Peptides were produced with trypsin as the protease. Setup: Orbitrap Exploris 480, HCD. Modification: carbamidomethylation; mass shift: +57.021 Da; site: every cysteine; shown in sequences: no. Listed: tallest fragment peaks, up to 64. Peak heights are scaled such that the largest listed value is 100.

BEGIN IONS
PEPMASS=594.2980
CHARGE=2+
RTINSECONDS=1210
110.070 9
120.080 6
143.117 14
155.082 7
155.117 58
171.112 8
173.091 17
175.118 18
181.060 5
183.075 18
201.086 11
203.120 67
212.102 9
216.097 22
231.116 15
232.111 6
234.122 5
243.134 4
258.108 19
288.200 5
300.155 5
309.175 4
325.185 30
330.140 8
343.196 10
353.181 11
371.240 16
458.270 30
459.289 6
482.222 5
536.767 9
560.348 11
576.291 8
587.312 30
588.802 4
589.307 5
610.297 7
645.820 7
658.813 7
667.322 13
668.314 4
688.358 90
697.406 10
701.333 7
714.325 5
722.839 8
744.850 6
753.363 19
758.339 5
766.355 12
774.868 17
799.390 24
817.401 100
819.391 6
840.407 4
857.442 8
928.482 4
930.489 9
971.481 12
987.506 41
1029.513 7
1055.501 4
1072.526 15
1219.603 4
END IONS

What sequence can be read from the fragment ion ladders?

At charge 2+, a precursor m/z of 594.2980 gives a neutral mass of 1186.581 Da.

y ladder from the C-terminus, baseline water + proton = 19.018:
y1 175.118: +156.100 = R
y3 371.240: +196.122 = a gap that may be P + V (this step gives no order)
y4 458.270: +87.030 = S
y5 587.312: +129.042 = E
y6 688.358: +101.046 = T
y7 817.401: +129.043 = E
y8 930.489: +113.088 = L/I
y9 987.506: +57.017 = G
What is left from the last y ion to MH+: 200.08 = a gap that may be A + E (this step gives no order)

b series | from N-terminus | start H+ (1.007):
b2 201.086: +200.079 = a gap that may be A + E (this step gives no order)
b3 258.108: +57.022 = G

These singly charged ions give only part of the sequence: [200.079]GLETES[196.122]R. Any L could be I.

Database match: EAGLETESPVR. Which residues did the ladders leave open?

The gap of 200.079 is EA, calculated 200.080.
The gap of 196.122 is PV, calculated 196.121.
Whole peptide: calculated 1186.583 Da, measured 1186.581.

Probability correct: 99%
Fragment annotation: 143.117: internal GL-CO | 171.112: internal GL | 173.091: a2 | 175.118: y1 | 183.075: b2-H2O | 201.086: b2 | 243.134: internal LE | 258.108: b3 | 300.155: internal GLE | 353.181: b4-H2O | 371.240: y3 | 458.270: y4 | 482.222: b5-H2O | 587.312: y5 | 688.358: y6 | 799.390: y7-H2O | 817.401: y7 | 930.489: y8 | 987.506: y9